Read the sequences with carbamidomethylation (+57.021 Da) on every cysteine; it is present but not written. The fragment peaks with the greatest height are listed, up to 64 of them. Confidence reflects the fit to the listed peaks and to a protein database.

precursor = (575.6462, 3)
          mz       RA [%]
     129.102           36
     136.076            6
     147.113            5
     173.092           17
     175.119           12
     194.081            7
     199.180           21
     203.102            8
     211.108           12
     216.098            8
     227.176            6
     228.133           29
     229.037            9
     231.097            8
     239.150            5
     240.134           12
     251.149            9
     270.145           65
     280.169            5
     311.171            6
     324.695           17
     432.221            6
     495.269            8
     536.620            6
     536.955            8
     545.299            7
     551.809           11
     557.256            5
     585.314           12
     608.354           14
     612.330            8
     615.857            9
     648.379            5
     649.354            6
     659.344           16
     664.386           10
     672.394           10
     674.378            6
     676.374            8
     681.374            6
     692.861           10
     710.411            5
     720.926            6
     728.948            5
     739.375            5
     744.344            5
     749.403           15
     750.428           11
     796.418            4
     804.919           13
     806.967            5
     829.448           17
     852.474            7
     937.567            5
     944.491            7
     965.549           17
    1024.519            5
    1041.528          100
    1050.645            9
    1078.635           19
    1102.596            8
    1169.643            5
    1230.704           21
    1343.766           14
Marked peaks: 1041.528: y9; 228.133: b2; 829.448: y7; 659.344: y5; 749.403: y13^2; 804.919: y14-17^2; 585.314: y10^2; 175.119: y1; 211.108: b2-17; 692.861: y12^2; 944.491: y8; 545.299: y4; 432.221: y3; 649.354: y11^2; 1169.643: y10; 1024.519: y9-17
Leading candidate: VQLSQKPDGINLQER
Certainty: 99%
Modified residues: none | Formula: C73H125N23O25 | Theoretical neutral mass: 1723.9217 Da | Mass error: -2.9 ppm | Intensity explained: 35% | Protein: RNA-binding protein Nova-1 (NOVA1, P51513) | Location: 205-219 | Measured neutral mass: 1723.917 Da | Specificity: one end was not made by the enzyme | Order not shown by the fragments: V1-Q2, G9-I10, Q13-E14

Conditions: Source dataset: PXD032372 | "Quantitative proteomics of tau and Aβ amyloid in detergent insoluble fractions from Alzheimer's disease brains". Material from Homo sapiens was analysed. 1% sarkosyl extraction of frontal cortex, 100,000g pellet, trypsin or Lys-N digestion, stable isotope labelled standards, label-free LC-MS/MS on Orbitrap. Experimental condition: material: frontal cortex; clinical group: Alzheimer's disease. Digestion protease: trypsin. The instrument in this experiment was Orbitrap Eclipse; ions were fragmented by HCD.